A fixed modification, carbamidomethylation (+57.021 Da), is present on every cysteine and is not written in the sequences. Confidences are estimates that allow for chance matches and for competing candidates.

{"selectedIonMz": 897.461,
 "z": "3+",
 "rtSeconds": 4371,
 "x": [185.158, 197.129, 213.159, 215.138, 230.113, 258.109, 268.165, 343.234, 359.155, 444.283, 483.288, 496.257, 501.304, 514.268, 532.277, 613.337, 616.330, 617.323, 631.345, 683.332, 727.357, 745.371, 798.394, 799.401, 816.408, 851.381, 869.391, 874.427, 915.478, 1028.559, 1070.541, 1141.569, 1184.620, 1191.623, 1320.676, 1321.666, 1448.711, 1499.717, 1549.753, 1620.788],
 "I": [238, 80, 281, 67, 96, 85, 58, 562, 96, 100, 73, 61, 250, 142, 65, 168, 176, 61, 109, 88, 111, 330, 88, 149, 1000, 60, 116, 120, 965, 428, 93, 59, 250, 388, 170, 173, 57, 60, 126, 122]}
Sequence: VIMTSVGEGPVATQEYLVAEDGTPVK (confidence 99%)
Mods: none
Elemental formula: C118H192N28O41S
Intensity explained: 85%
Bonds covered: 17 of 25
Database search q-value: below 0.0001
Measured neutral mass: 2689.361 Da
Residues whose order the peaks leave open: V1-I2, M3-S5, G7-G9, P10-V11, P24-K26
Annotated peaks:
m/z 197.129: int PV
m/z 213.159: b2
m/z 230.113: int TQ
m/z 258.109: int QE
m/z 268.165: int PVA
m/z 343.234: y3
m/z 359.155: int TQE
m/z 444.283: y4
m/z 483.288: y5-H2O
m/z 501.304: y5
m/z 514.268: b5-H2O
m/z 532.277: b5
m/z 613.337: b6-H2O
m/z 616.330: y6
m/z 631.345: b6
m/z 727.357: y7-H2O
m/z 745.371: y7
m/z 798.394: y8-H2O
m/z 799.401: b8-H2O
m/z 816.408: y8
m/z 874.427: b9
m/z 915.478: y9
m/z 1028.559: y10
m/z 1070.541: b11
m/z 1191.623: y11
m/z 1320.676: y12
m/z 1448.711: y13
m/z 1499.717: b15
m/z 1549.753: y14
m/z 1620.788: y15

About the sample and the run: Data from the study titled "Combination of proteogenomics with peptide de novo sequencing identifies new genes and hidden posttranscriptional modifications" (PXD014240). Sample: Sordaria macrospora. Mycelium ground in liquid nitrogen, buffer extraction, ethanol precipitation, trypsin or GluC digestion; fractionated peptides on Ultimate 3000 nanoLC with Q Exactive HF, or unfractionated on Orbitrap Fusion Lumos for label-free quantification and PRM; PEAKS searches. Recorded for this sample: strain: R19027 (wild type); genotype: wild type; genome: PRJNA391581; material: mycelium; time: 7 days; medium: BMM liquid medium; method: trypsin digestion, pH 8. Protease used: trypsin.